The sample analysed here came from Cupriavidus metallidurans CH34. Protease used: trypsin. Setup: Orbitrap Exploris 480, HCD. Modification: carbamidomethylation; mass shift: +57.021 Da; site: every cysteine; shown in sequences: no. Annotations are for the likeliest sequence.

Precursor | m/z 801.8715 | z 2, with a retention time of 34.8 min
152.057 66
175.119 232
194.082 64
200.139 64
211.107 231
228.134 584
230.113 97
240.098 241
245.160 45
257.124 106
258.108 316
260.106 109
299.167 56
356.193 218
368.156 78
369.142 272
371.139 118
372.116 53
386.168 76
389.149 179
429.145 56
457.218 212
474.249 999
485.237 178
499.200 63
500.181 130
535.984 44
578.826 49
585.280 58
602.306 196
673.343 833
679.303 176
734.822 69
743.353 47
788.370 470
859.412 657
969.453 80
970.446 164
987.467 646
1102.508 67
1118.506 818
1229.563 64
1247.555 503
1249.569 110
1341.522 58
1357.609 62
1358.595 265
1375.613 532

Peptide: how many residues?
14 residues.

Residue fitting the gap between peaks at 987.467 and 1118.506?
A difference of 131.039 is observed; it matches methionine (M), residue mass 131.040.

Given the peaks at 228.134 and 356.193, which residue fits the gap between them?
For a gap of 128.059, the match is glutamine (Q), with residue mass 128.059.

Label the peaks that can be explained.
175.12 → y1
474.25 → y4
602.31 → y5
673.34 → y6
788.37 → y7
859.41 → y8
987.47 → y9
1118.51 → y10
1247.56 → y11
1375.61 → y12
228.13 → b2
356.19 → b3
485.24 → b4
457.22 → y4-NH3
585.28 → y5-NH3
969.45 → y9-H2O
970.45 → y9-NH3
1357.61 → y12-H2O
1358.60 → y12-NH3
679.30 → y12-H2O++
211.11 → b2-NH3
200.14 → a2
230.11 → int(QE-CO)
240.10 → int(QE-H2O)
257.12 → int(QQ)
258.11 → int(QE)
260.11 → int(MQ)
368.16 → int(QQE-H2O)
371.14 → int(QEM-H2O)
386.17 → int(QQE)
389.15 → int(QEM)

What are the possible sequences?
VQQEMQADAQPAMR [confident]

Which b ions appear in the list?
b2, b3 and b4.

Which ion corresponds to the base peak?
The peak at m/z 474.249 is assigned to y4, which represents the last 4 residues (PAMR), charge 1+.